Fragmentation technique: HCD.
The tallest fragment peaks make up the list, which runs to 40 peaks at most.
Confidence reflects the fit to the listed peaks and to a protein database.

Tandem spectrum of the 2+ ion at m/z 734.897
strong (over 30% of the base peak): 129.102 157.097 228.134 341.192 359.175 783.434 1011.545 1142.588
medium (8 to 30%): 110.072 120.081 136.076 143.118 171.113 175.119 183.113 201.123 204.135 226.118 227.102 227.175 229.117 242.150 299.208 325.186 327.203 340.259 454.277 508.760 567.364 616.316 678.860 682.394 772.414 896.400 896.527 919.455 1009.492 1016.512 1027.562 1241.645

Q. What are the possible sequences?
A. GVAVMDITDIIHGK
P(correct): 99%

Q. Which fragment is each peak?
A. imm(H) at 110.07 | a2 at 129.10 | internal VA-CO at 143.12 | b2 at 157.10 | internal VA at 171.11 | internal DI-CO at 201.12 | y2 at 204.14 | internal II at 227.18 | b3 at 228.13 | internal DI at 229.12 | a4 at 299.21 | b4 at 327.20 | y3 at 341.19 | y4 at 454.28 | y5 at 567.36 | y6 at 682.39 | y7 at 783.43 | y8 at 896.53 | y9 at 1011.55 | y10 at 1142.59 | y11 at 1241.65

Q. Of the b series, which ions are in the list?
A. b2, b3 and b4.

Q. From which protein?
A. Dedicator of cytokinesis protein 5 (DOCK5, Q9H7D0), residues 323 to 336.

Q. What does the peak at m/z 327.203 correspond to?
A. The peak at m/z 327.203 is b4: the first 4 residues (GVAV), charge 1+.

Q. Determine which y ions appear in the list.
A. y2, y3, y4, y5, y6, y7, y8, y9, y10 and y11.